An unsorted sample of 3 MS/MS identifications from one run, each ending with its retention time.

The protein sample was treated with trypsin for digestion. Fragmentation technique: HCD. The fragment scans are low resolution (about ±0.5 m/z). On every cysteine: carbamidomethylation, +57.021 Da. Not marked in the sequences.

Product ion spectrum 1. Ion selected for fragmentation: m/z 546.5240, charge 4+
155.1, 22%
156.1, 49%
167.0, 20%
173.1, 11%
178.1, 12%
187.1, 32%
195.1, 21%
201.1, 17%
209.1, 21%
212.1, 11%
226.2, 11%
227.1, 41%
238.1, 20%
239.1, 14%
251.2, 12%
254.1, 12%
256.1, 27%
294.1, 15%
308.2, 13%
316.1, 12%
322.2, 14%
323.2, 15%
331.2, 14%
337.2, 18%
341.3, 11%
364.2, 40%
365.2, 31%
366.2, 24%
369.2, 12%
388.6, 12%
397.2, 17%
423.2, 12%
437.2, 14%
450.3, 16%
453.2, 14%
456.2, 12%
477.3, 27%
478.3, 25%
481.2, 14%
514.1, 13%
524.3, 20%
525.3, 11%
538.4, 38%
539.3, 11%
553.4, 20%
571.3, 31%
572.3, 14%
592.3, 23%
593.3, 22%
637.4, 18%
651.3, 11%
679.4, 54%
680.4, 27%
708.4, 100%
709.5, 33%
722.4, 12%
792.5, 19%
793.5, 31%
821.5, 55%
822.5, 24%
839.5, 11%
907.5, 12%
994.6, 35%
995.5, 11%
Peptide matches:
* AVGHLDDLPGTLSDLSDLHAH (prob. 0.99)
Annotation:
155.1, 22% <?>
156.1, 49% <y1>
167.0, 20% <?>
173.1, 11% <?>
178.1, 12% <?>
187.1, 32% <?>
195.1, 21% <?>
201.1, 17% <?>
209.1, 21% <?>
212.1, 11% <?>
226.2, 11% <?>
227.1, 41% <y2>
238.1, 20% <?>
239.1, 14% <?>
251.2, 12% <?>
254.1, 12% <?>
256.1, 27% <?>
294.1, 15% <?>
308.2, 13% <?>
316.1, 12% <?>
322.2, 14% <?>
323.2, 15% <?>
331.2, 14% <?>
337.2, 18% <?>
341.3, 11% <?>
364.2, 40% <y3>
365.2, 31% <?>
366.2, 24% <?>
369.2, 12% <?>
388.6, 12% <?>
397.2, 17% <?>
423.2, 12% <?>
437.2, 14% <?>
450.3, 16% <a5>
453.2, 14% <?>
456.2, 12% <?>
477.3, 27% <y4>
478.3, 25% <?>
481.2, 14% <?>
514.1, 13% <?>
524.3, 20% <?>
525.3, 11% <?>
538.4, 38% <?>
539.3, 11% <?>
553.4, 20% <?>
571.3, 31% <?>
572.3, 14% <?>
592.3, 23% <y5>
593.3, 22% <?>
637.4, 18% <?>
651.3, 11% <?>
679.4, 54% <y6>
680.4, 27% <y6 isotope>
708.4, 100% <b7>
709.5, 33% <b7 isotope>
722.4, 12% <?>
792.5, 19% <y7>
793.5, 31% <a8>
821.5, 55% <b8>
822.5, 24% <b8 isotope>
839.5, 11% <?>
907.5, 12% <y8>
994.6, 35% <y9>
995.5, 11% <y9 isotope>
tR = 74.4 min

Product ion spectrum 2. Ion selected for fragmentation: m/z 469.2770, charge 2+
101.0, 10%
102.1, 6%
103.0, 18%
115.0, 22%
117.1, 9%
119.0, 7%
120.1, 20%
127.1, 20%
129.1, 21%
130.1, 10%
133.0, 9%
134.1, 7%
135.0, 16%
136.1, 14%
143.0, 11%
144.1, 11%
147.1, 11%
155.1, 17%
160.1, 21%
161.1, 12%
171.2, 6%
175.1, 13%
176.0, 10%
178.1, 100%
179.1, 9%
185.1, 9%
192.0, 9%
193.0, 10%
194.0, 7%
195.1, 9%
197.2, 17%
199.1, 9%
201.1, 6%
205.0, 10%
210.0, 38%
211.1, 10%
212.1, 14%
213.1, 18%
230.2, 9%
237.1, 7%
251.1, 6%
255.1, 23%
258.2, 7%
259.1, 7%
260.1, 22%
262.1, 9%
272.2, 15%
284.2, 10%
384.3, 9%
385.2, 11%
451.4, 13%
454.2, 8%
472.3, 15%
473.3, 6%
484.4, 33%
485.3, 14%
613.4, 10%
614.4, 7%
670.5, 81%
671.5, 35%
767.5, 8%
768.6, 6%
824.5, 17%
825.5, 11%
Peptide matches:
* LGPGEVLPR (prob. 0.99)
Annotation:
101.0, 10% <?>
102.1, 6% <?>
103.0, 18% <?>
115.0, 22% <?>
117.1, 9% <?>
119.0, 7% <?>
120.1, 20% <?>
127.1, 20% <?>
129.1, 21% <?>
130.1, 10% <?>
133.0, 9% <?>
134.1, 7% <?>
135.0, 16% <?>
136.1, 14% <?>
143.0, 11% <?>
144.1, 11% <?>
147.1, 11% <?>
155.1, 17% <?>
160.1, 21% <?>
161.1, 12% <?>
171.2, 6% <b2>
175.1, 13% <y1>
176.0, 10% <?>
178.1, 100% <?>
179.1, 9% <?>
185.1, 9% <?>
192.0, 9% <?>
193.0, 10% <?>
194.0, 7% <?>
195.1, 9% <?>
197.2, 17% <?>
199.1, 9% <?>
201.1, 6% <?>
205.0, 10% <?>
210.0, 38% <?>
211.1, 10% <?>
212.1, 14% <?>
213.1, 18% <?>
230.2, 9% <?>
237.1, 7% <?>
251.1, 6% <?>
255.1, 23% <?>
258.2, 7% <?>
259.1, 7% <?>
260.1, 22% <?>
262.1, 9% <?>
272.2, 15% <y2>
284.2, 10% <?>
384.3, 9% <y7²⁺>
385.2, 11% <y3>
451.4, 13% <?>
454.2, 8% <b5>
472.3, 15% <?>
473.3, 6% <?>
484.4, 33% <y4>
485.3, 14% <y4 isotope>
613.4, 10% <y5>
614.4, 7% <?>
670.5, 81% <y6>
671.5, 35% <y6 isotope>
767.5, 8% <y7>
768.6, 6% <?>
824.5, 17% <y8>
825.5, 11% <y8 isotope>
tR = 47.2 min

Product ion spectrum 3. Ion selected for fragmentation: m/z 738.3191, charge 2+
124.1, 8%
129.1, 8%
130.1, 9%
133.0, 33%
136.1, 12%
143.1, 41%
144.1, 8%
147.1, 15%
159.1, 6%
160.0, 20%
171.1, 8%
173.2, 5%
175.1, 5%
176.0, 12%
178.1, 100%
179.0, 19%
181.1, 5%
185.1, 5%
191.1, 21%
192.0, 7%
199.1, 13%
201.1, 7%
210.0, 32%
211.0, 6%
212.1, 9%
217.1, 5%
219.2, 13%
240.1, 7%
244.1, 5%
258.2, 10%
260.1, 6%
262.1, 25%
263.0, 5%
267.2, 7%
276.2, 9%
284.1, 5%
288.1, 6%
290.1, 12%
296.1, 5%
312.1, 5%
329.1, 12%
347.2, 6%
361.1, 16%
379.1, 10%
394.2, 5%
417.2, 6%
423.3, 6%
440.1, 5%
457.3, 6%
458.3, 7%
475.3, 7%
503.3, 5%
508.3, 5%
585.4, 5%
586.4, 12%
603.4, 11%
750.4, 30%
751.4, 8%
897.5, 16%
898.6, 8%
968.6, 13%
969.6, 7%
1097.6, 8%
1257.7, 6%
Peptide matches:
* SMCEAFFQQEAK (prob. 0.98)
Annotation:
124.1, 8% <?>
129.1, 8% <y1-H2O>
130.1, 9% <y1-NH3>
133.0, 33% <?>
136.1, 12% <?>
143.1, 41% <?>
144.1, 8% <?>
147.1, 15% <y1>
159.1, 6% <?>
160.0, 20% <?>
171.1, 8% <?>
173.2, 5% <?>
175.1, 5% <?>
176.0, 12% <?>
178.1, 100% <?>
179.0, 19% <?>
181.1, 5% <?>
185.1, 5% <?>
191.1, 21% <a2>
192.0, 7% <?>
199.1, 13% <?>
201.1, 7% <b2-H2O>
210.0, 32% <?>
211.0, 6% <?>
212.1, 9% <?>
217.1, 5% <?>
219.2, 13% <b2>
240.1, 7% <?>
244.1, 5% <?>
258.2, 10% <?>
260.1, 6% <?>
262.1, 25% <?>
263.0, 5% <?>
267.2, 7% <?>
276.2, 9% <?>
284.1, 5% <?>
288.1, 6% <?>
290.1, 12% <?>
296.1, 5% <?>
312.1, 5% <?>
329.1, 12% <y3-H2O>
347.2, 6% <y3>
361.1, 16% <b3-H2O>
379.1, 10% <b3>
394.2, 5% <?>
417.2, 6% <?>
423.3, 6% <?>
440.1, 5% <?>
457.3, 6% <y4-H2O>
458.3, 7% <y4-NH3>
475.3, 7% <y4>
503.3, 5% <?>
508.3, 5% <b4>
585.4, 5% <y5-H2O>
586.4, 12% <y5-NH3>
603.4, 11% <y5>
750.4, 30% <y6>
751.4, 8% <y6 isotope>
897.5, 16% <y7>
898.6, 8% <y7 isotope>
968.6, 13% <y8>
969.6, 7% <y8 isotope>
1097.6, 8% <y9>
1257.7, 6% <y10>
tR = 56.2 min